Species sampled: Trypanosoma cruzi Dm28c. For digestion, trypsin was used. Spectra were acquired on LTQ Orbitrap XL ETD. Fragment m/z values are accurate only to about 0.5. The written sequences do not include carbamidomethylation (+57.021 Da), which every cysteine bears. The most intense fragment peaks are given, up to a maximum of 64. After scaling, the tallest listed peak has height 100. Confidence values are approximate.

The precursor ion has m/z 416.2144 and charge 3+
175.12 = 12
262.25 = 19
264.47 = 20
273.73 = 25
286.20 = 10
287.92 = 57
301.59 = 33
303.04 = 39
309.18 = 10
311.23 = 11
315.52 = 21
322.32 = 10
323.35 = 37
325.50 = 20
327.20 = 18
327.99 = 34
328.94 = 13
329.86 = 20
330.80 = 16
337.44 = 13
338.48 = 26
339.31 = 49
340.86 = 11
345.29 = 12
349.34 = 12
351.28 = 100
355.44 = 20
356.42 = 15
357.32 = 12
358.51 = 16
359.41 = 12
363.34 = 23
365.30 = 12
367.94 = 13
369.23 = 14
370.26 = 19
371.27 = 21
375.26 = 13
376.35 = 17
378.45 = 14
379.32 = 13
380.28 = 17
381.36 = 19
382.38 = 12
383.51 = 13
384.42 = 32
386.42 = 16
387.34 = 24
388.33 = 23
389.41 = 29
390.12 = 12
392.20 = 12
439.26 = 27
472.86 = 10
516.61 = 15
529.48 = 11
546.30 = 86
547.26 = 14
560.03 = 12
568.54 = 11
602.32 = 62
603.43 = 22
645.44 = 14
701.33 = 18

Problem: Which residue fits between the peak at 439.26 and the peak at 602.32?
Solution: Gap 163.06: tyrosine (Y), residue mass 163.06.

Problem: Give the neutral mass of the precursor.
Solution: 1245.621 Da, from (m/z − 1.00728) × 3.

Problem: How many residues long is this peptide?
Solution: A total of 10 residues.

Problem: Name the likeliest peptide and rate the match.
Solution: RPNAYVQDQR (almost certain)

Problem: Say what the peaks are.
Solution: [(175.12, "y1+"), (301.59, "b5++"), (303.04, "y2+"), (323.35, "y5++"), (351.28, "b6++"), (439.26, "b4+"), (472.86, "b8++"), (546.30, "y4+"), (547.26, "y4+ iso1"), (602.32, "b5+"), (603.43, "b5+ iso1"), (645.44, "y5+"), (701.33, "b6+")]

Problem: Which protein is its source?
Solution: Retrotransposon hot spot (RHS) protein (TCDM_11412, V5AK41), residues 87 to 96 (other genes whose proteins hold it: 2).

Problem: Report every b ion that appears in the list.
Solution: b4, b5, b6 and b8.

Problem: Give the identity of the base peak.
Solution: m/z 351.28, ion b6++, the first 6 residues (RPNAYV), charge 2+.